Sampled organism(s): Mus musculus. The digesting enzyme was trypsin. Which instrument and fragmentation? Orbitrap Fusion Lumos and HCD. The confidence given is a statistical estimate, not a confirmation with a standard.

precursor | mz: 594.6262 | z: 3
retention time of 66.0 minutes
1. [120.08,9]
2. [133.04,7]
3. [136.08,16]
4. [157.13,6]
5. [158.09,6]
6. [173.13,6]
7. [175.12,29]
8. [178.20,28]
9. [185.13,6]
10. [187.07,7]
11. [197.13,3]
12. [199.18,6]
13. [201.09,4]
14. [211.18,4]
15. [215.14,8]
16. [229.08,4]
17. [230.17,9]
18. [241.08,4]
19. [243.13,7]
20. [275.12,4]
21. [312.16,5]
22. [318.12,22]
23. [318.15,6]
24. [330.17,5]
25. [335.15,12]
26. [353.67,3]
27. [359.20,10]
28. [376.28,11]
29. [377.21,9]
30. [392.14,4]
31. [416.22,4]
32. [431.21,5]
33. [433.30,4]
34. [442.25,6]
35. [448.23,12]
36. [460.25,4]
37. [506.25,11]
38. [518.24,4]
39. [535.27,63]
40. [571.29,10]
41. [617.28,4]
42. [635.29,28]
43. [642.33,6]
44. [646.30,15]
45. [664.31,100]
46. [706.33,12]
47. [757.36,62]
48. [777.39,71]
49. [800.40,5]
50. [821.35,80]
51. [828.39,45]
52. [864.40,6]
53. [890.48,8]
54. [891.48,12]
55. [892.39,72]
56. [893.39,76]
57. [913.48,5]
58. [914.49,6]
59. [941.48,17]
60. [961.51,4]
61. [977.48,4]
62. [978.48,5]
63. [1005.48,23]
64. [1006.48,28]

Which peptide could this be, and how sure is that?
[TMT6plex]-M[Oxidation]EEADALIESLC[Carbamidomethyl]R
Reliability: 99%

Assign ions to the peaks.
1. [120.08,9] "unknown"
2. [133.04,7] "imm C(cam)"
3. [136.08,16] "unknown"
4. [157.13,6] "internal AL-CO"
5. [158.09,6] "y(1)-NH3"
6. [173.13,6] "unknown"
7. [175.12,29] "y(1)"
8. [178.20,28] "unknown"
9. [185.13,6] "internal AL"
10. [187.07,7] "internal AD"
11. [197.13,3] "unknown"
12. [199.18,6] "unknown"
13. [201.09,4] "internal EA"
14. [211.18,4] "unknown"
15. [215.14,8] "internal IE-CO"
16. [229.08,4] "unknown"
17. [230.17,9] "intact tag"
18. [241.08,4] "unknown"
19. [243.13,7] "internal IE"
20. [275.12,4] "unknown"
21. [312.16,5] "internal IES-H2O"
22. [318.12,22] "y(2)-NH3"
23. [318.15,6] "unknown"
24. [330.17,5] "internal IES"
25. [335.15,12] "y(2)"
26. [353.67,3] "unknown"
27. [359.20,10] "unknown"
28. [376.28,11] "unknown"
29. [377.21,9] "b(1)"
30. [392.14,4] "unknown"
31. [416.22,4] "unknown"
32. [431.21,5] "y(3)-NH3"
33. [433.30,4] "unknown"
34. [442.25,6] "b(2)-CH4SO"
35. [448.23,12] "y(3)"
36. [460.25,4] "unknown"
37. [506.25,11] "b(2)"
38. [518.24,4] "y(4)-NH3"
39. [535.27,63] "y(4)"
40. [571.29,10] "b(3)-CH4SO"
41. [617.28,4] "b(3)-H2O"
42. [635.29,28] "b(3)"
43. [642.33,6] "b(4)-CH4SO"
44. [646.30,15] "y(5)-H2O"
45. [664.31,100] "y(5)"
46. [706.33,12] "b(4)"
47. [757.36,62] "b(5)-CH4SO"
48. [777.39,71] "y(6)"
49. [800.40,5] "unknown"
50. [821.35,80] "b(5)"
51. [828.39,45] "b(6)-CH4SO"
52. [864.40,6] "a(6)"
53. [890.48,8] "y(7)"
54. [891.48,12] "unknown"
55. [892.39,72] "b(6)"
56. [893.39,76] "b(6) isotope"
57. [913.48,5] "unknown"
58. [914.49,6] "unknown"
59. [941.48,17] "b(7)-CH4SO"
60. [961.51,4] "y(8)"
61. [977.48,4] "a(7)"
62. [978.48,5] "a(7) isotope"
63. [1005.48,23] "b(7)"
64. [1006.48,28] "b(7) isotope"

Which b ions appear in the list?
b1, b2, b3, b4, b5, b6 and b7.

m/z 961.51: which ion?
The annotation at m/z 961.51 is y(8), which stands for the last 8 residues (ALIESLCR), charge 1+.

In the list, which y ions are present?
y1, y2, y3, y4, y5, y6, y7 and y8.

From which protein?
26S proteasome non-ATPase regulatory subunit 1 (Psmd1, Q3TXS7), residues 560 to 572.